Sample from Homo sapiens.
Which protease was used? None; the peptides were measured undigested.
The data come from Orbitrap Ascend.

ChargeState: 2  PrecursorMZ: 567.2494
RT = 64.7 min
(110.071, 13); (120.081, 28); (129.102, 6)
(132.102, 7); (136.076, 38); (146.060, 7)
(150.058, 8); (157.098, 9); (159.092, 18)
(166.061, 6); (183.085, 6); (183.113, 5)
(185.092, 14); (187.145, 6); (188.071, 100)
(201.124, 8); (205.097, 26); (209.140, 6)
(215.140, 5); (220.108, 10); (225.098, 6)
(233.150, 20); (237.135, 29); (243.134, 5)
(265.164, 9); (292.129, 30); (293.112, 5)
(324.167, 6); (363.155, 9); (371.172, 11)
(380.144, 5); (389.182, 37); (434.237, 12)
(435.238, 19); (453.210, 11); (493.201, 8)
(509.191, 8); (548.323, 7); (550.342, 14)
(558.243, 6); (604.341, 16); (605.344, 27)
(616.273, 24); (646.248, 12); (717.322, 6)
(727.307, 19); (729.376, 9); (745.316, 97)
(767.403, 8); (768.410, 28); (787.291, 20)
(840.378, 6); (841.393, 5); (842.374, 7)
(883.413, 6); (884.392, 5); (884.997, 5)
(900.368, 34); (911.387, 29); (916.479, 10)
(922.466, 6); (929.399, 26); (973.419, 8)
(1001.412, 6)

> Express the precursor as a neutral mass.
1132.484 Da, calculated as (m/z − 1.00728) × 2.

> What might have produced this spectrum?
#1 VHSEYEPSW | near certain, 99%

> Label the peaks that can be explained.
y1: 205.097
y2: 292.129
y3: 389.182
b2: 237.135
b3: 324.167
b4: 453.210
b5: 616.273
b6: 745.316
b7: 842.374
b8: 929.399
y3-H2O: 371.172
b6-H2O: 727.307
b8-H2O: 911.387
a2: 209.140
a6: 717.322
parent-H2O++: 558.243
internal PS-CO: 157.098
internal PS: 185.092
internal HS: 225.098
internal EY: 293.112
internal SEY: 380.144
internal SEYE: 509.191
imm. H: 110.071
imm. Y: 136.076
imm. W: 159.092

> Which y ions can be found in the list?
y1, y2 and y3.